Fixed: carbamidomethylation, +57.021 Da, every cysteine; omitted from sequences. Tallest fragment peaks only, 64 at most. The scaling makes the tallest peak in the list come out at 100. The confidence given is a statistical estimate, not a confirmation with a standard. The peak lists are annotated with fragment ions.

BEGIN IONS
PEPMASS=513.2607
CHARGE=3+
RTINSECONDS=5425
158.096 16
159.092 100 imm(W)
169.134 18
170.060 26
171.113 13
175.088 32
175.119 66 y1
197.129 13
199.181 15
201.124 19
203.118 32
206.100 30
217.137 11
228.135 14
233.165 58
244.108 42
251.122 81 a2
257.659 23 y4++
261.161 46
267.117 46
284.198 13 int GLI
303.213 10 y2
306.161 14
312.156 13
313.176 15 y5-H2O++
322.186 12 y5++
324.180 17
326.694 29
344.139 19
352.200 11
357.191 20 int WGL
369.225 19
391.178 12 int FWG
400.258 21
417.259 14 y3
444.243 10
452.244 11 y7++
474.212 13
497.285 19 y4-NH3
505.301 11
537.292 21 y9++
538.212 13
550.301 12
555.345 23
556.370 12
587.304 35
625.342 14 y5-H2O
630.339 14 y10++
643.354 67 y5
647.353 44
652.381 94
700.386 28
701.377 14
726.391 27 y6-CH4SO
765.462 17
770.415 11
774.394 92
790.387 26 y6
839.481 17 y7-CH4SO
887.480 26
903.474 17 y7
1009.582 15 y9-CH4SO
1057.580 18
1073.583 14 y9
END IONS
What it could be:
* MFWGLIM(+15.99)EPNKR (75%)
* M(+15.99)FWGLIMEPNKR (25%)
The peaks do not settle the modification site.

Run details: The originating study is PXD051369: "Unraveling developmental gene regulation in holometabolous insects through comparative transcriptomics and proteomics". The specimen is from Bombyx mori. The sample: material: whole animal; time: pupa, day 3 post-pupation; stage: pupa. The enzyme used for digestion was trypsin. Spectra were acquired by HCD fragmentation; the instrument was Orbitrap Exploris 480.